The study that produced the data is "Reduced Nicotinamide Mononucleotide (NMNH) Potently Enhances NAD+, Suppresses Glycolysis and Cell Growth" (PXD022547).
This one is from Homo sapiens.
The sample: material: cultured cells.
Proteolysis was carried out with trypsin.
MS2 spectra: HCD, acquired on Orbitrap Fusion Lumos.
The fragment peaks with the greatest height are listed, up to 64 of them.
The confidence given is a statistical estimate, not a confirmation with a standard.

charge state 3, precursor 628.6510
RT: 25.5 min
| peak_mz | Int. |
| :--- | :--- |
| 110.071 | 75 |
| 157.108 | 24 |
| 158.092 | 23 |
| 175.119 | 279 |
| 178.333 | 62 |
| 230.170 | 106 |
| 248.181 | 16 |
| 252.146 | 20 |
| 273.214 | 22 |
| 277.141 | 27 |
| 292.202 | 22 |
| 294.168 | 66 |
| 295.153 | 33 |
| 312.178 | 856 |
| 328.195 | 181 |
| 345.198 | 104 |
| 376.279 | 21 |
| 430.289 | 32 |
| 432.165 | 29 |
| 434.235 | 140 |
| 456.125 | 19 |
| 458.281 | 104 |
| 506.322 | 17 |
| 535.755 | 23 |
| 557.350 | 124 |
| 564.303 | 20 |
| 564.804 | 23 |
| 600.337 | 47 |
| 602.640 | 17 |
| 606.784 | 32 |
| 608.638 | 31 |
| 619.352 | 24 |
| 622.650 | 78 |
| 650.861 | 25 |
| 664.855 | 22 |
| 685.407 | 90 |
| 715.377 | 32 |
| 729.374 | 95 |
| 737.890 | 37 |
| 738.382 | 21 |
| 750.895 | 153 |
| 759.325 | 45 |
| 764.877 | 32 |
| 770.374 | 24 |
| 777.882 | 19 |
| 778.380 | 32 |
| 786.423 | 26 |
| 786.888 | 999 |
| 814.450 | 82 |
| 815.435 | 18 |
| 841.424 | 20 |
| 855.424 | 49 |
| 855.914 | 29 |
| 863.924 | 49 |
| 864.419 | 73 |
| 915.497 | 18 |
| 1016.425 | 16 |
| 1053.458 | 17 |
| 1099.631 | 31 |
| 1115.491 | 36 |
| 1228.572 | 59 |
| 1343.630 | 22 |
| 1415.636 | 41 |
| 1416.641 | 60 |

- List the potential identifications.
  (tmt)-DIVQETQREEDHR, firm, 99%

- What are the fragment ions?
  immonium H (110.071), y1-18 (157.108), y1-17 (158.092), y1 (175.119), cleaved tag (230.170), y2-18 (294.168), y2-17 (295.153), y2 (312.178), b1 (345.198), a2 (430.289), b2 (458.281), y8(2+) (535.755), b3 (557.350), b8(2+) (600.337), precursor-18(3+) (622.650), b9(2+) (664.855), b4 (685.407), b10(2+) (729.374), y12(2+) (770.374), b11-18(2+) (777.882), b11-17(2+) (778.380), b11(2+) (786.888), b5 (814.450), b12(2+) (855.424), b6 (915.497)

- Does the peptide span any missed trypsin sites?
  1, located after R8.

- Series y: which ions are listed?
  y1, y2, y8 and y12.

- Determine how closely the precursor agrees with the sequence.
  m/z (calc) = 628.6518; error = -1.3 ppm.